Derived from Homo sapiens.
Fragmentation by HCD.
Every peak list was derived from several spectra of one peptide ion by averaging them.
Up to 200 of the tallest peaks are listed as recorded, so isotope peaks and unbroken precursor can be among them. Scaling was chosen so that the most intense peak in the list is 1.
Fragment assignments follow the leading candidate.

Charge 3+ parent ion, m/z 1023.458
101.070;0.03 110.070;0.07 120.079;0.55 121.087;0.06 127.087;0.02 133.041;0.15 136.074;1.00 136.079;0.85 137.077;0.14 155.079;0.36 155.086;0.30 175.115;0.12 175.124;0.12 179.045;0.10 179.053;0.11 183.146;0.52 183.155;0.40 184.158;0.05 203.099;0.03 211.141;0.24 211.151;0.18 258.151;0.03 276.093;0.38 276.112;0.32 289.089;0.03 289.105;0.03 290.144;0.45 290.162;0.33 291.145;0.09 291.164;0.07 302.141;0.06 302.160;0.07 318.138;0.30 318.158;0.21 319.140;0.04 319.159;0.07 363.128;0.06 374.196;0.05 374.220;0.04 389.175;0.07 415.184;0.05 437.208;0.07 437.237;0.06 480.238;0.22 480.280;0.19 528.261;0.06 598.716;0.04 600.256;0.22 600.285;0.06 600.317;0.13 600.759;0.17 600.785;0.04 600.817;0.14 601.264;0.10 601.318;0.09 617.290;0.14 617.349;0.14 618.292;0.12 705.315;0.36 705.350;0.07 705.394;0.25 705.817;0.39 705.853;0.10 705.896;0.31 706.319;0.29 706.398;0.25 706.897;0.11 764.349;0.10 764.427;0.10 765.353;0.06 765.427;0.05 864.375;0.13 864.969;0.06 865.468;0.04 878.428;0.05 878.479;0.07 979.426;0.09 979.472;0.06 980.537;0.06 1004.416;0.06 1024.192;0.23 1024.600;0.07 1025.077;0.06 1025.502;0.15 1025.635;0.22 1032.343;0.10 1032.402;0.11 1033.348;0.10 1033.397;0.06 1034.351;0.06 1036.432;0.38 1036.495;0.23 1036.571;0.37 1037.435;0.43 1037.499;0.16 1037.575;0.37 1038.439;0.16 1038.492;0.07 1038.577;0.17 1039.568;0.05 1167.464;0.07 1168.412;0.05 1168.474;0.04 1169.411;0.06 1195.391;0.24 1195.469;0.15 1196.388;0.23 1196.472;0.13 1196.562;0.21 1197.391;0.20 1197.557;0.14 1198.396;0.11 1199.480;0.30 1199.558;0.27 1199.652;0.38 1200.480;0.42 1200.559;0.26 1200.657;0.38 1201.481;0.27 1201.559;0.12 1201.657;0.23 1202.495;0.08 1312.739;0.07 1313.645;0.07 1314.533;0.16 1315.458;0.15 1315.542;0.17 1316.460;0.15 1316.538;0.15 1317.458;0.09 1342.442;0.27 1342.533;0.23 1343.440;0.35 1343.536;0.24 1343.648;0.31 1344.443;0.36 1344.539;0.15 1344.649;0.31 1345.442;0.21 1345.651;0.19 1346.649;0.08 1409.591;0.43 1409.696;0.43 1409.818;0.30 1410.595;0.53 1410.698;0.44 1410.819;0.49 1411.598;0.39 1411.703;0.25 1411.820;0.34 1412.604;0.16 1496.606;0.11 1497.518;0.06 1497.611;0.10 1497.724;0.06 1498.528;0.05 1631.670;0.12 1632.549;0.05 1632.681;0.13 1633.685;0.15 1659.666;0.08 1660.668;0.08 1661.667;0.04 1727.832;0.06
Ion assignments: 136.074 -> immonium Y, 120.079 -> immonium F, 1410.698 -> y12 isotope, 1409.696 -> y12, 1199.558 -> y10, 1200.559 -> y10 isotope, 1411.703 -> y12 2nd isotope, 1343.536 -> b10 isotope, 1036.495 -> y9, 1342.533 -> b10, 1315.542 -> a10 isotope, 1314.533 -> a10, 1037.499 -> y9 isotope, 1344.539 -> b10 2nd isotope, 1195.469 -> b9, 1316.538 -> a10 2nd isotope, 133.041 -> immonium C(cam), 1633.685 -> a13 2nd isotope, 137.077 -> immonium Y isotope, 1196.472 -> b9 isotope, 1632.681 -> a13 isotope, 1201.559 -> y10 2nd isotope, 1631.670 -> a13, 1032.402 -> b8, 1496.606 -> b12, 705.853 -> y12(2+) isotope, 1497.611 -> b12 isotope, 1659.666 -> b13, 1660.668 -> b13 isotope, 1167.464 -> a9, 110.070 -> immonium H, 705.350 -> y12(2+), 1038.492 -> y9 2nd isotope, 600.285 -> y10(2+), 1033.397 -> b8 isotope, 979.472 -> y8, 1004.416 -> a8, 878.428 -> y7, 1168.474 -> a9 isotope, 1661.667 -> b13 2nd isotope, 600.785 -> y10(2+) isotope
Top hit: TRYFC(cam)C(cam)GSYFPGYPIYGTNFHGTFR
How sure: 90%
Modifications: carbamidomethylation on C5 and carbamidomethylation on C6
Intensity explained: 24%
Cleavages seen: 9 of 24
Source protein: Keratin-associated protein 7-1 (KRTAP7-1, Q8IUC3)
Protein's organism: Homo sapiens
Order taken from the database: T1-S8, P11-G12, P14-I15, N19-R25